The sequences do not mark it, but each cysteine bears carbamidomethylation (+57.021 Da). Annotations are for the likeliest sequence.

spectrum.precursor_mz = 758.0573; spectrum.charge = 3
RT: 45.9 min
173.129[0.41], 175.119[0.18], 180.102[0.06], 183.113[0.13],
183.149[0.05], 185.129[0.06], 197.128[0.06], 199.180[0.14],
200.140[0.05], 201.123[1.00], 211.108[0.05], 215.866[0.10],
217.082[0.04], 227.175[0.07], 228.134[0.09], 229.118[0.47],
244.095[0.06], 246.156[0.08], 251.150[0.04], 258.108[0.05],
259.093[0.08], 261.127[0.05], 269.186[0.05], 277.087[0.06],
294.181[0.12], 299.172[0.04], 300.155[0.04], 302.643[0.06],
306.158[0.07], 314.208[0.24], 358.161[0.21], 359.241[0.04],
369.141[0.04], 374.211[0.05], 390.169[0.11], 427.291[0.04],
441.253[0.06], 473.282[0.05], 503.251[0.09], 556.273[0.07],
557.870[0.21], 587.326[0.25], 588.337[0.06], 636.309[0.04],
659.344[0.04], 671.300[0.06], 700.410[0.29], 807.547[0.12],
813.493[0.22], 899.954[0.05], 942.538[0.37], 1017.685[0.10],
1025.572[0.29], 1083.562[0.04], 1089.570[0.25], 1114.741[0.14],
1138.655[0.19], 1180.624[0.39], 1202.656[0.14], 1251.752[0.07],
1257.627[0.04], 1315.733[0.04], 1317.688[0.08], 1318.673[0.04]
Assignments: 294.181 (y(2)+); 441.253 (y(3)+); 556.273 (y(4)+); 671.300 (y(5)+); 1083.562 (y(9)+); 1180.624 (y(10)+); 1317.688 (y(11)+); 659.344 (y(11)++); 229.118 (b(2)+); 358.161 (b(3)+); 899.954 (y(16)-NH3++); 211.108 (b(2)-H2O+); 201.123 (a(2)+); 258.108 (internal DAA)
Best hit: VEEVQDAALHPSVLLDDFFK
Confidence: strong, 90%
Also possible: none in contention
Modified residues: none | Formula: C104H158N24O33 | Mass error: +3.4 ppm | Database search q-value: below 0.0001 | Protein match: Endoplasmic reticulum lectin 1 (EmuJ_000851000, A0A068Y7Z9) | Residues: 110-129 | Protein's organism: Echinococcus multilocularis | Order taken from the database: V1-E2, V4-L9, S12-L15, F19-K20
Likely interfering peptide: TVIIM[+15.9949]ELINNIAR [z=2] - 175.119 (y(1)+); 246.156 (y(2)+); 314.208 (b(3)+); 359.241 (y(3)+); 427.291 (b(4)+); 473.282 (y(4)+); 587.326 (y(5)+); 700.410 (y(6)+); 813.493 (y(7)+); 942.538 (y(8)+); 1089.570 (y(9)+); 1202.656 (y(10)+); 1315.733 (y(11)+)

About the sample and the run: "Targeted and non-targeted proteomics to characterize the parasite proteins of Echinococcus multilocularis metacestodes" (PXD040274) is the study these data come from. Organism of origin: Echinococcus multilocularis. Sample conditions: material: metacestode vesicle tissue; method: nanoLC C18, Q Exactive, data-dependent label-free. The proteins had been digested by trypsin. Fragmentation | HCD.